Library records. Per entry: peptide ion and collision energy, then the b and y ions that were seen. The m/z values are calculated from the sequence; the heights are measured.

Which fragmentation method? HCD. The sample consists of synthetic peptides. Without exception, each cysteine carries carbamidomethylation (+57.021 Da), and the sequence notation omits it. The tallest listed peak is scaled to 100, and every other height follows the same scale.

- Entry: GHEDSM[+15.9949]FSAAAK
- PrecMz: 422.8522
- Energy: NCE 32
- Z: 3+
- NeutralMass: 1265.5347
M/Z;I;assignment
147.113;62;y1
195.088;70;b2
218.150;56;y2
263.598;3;b5++
289.187;44;y3
324.130;25;b3
337.116;6;b6++
360.224;61;y4
439.157;30;b4
447.256;100;y5
526.189;76;b5
594.325;72;y6
673.225;39;b6
820.293;3;b7
//

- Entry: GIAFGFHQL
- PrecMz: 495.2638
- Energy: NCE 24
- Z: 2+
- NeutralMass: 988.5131
M/Z;I;assignment
132.102;2;y1
171.113;49;b2
242.150;40;b3
260.160;2;y2
374.692;12;y6++
389.218;3;b4
397.219;10;y3
410.211;16;y7++
429.716;1;b8++
446.240;1;b5
466.753;1;y8++
544.288;8;y4
593.308;1;b6
601.309;59;y5
730.367;1;b7
748.378;60;y6
819.415;100;y7
858.426;1;b8
//

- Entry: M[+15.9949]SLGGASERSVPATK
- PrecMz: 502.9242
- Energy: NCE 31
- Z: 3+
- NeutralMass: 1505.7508
M/Z;I;assignment
147.113;12;y1
235.075;15;b2
248.160;11;y2
319.198;1;y3
348.159;8;b3
379.730;1;y7++
405.180;1;b4
416.250;17;y4
444.251;1;y8++
487.767;4;y9++
523.285;5;y10++
551.796;21;y11++
580.307;100;y12++
602.351;1;y6
636.849;32;y13++
680.365;16;y14++
974.527;1;y9
1091.515;1;b11
1159.607;1;y12
//

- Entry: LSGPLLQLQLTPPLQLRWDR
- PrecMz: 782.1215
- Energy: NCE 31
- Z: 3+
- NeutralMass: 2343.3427
M/Z;I;assignment
175.119;22;y1
201.123;8;b2
258.145;2;b3
355.198;13;b4
437.238;1;y6++
468.282;22;b5
476.225;1;y3
542.307;2;y8++
581.366;9;b6
590.833;50;y9++
641.357;38;y10++
697.899;42;y11++
709.424;8;b7
745.410;1;y5
761.928;63;y12++
818.470;88;y13++
822.508;3;b8
882.499;100;y14++
939.041;46;y15++
950.567;2;b9
995.583;8;y16++
1044.110;9;y17++
1072.621;19;y18++
1116.137;18;y19++
1180.659;3;y9
//